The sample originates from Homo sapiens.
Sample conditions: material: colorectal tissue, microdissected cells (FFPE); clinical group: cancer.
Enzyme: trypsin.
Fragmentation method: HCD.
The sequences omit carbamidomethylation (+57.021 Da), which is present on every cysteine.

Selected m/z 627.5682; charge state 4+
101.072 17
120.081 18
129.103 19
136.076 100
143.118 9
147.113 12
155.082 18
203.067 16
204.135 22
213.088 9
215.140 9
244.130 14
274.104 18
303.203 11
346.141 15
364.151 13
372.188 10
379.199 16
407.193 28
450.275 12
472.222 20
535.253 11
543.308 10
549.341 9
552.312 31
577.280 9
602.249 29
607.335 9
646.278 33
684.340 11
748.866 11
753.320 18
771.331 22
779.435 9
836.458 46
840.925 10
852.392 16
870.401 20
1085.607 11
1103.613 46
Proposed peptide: YGGPPPDSVYSGVQPGIGTEVFVGK
Probability: 0.90
Modified residues: none
Elemental formula: C115H171N27O36
Calculated monoisotopic mass: 2506.2380 Da
Mass error: +2.3 ppm
Share of listed intensity explained: 75%
Bond coverage: 11 of 24
Protein: Heterogeneous nuclear ribonucleoprotein R (HNRNPR, O43390)
Protein positions: 147-171
Organism: Homo sapiens
Ion assignments:
147.113	y1 +K
204.135	y2 +G
303.203	y3 +V
450.275	y4 +F
549.341	y5 +V
779.435	y7 +TE
836.458	y8 +G
1103.613	y11 +PGI
552.312	y11^2
472.222	b5
771.331	b8 +PDS
870.401	b9 +V
129.103	y1-H2O
1085.607	y11-H2O
543.308	y11-H2O^2
607.335	y12-H2O^2
753.320	b8-H2O
852.392	b9-H2O
155.082	int(GP)
203.067	int(DS)
213.088	int(PD)
244.130	int(SGV)
372.188	int(SGVQ)
407.193	int(PPPD)
101.072	Q immonium
120.081	F immonium
136.076	Y immonium